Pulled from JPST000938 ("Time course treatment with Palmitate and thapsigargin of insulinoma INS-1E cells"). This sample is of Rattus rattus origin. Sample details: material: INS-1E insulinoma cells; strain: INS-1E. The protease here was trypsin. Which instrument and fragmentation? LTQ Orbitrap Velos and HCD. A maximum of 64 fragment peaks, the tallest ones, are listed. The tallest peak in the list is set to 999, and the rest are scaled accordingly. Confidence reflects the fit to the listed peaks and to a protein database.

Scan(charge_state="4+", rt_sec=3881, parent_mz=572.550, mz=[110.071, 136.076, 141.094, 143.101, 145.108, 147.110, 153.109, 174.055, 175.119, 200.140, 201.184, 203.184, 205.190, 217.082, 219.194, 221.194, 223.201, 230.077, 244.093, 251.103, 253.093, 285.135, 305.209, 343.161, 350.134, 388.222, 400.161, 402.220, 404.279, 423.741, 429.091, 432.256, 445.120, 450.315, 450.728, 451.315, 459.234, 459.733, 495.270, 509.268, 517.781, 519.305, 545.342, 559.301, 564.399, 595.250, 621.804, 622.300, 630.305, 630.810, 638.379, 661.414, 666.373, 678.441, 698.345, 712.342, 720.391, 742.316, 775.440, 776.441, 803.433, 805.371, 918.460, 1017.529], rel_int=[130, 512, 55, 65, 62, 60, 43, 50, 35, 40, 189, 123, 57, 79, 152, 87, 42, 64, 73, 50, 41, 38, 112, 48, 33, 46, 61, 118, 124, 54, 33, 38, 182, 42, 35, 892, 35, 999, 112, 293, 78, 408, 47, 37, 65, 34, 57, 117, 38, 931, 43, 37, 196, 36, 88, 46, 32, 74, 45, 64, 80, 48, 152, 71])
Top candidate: [iTRAQ8plex]-VDFHDVQDYADNIK[iTRAQ8plex] [very high, 99%]
Modifications: an iTRAQ 8-plex tag on the N-terminus and an iTRAQ 8-plex tag on K14
Molecular formula: C88[13C]14H155N25[15N]2O32
Monoisotopic mass: 2286.1742 Da
Cleavages seen: 11 of 13
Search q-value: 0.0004
Order not fixed by the main ion series: Q7-D8, A10-D11
Peak assignments: y1 451.315 | y2 564.399 | y3 678.441 | b1 404.279 | b2 519.305 | b3 666.373 | b4 803.433 | b4^2 402.220 | b5 918.460 | b5^2 459.733 | b6 1017.529 | b6^2 509.268 | b8^2 630.810 | b9^2 712.342 | b11^2 805.371 | y3-NH3 661.414 | y4-NH3 776.441 | b5-H2O^2 450.728 | b8-H2O^2 621.804 | b8-NH3^2 622.300 | a3 638.379 | a4 775.440 | int DN 230.077 | int QD 244.093 | int HD 253.093 | int FH 285.135 | int DVQ 343.161 | int DYA 350.134 | int DFH 400.161 | immonium H 110.071 | immonium Y 136.076 | cleaved tag 305.209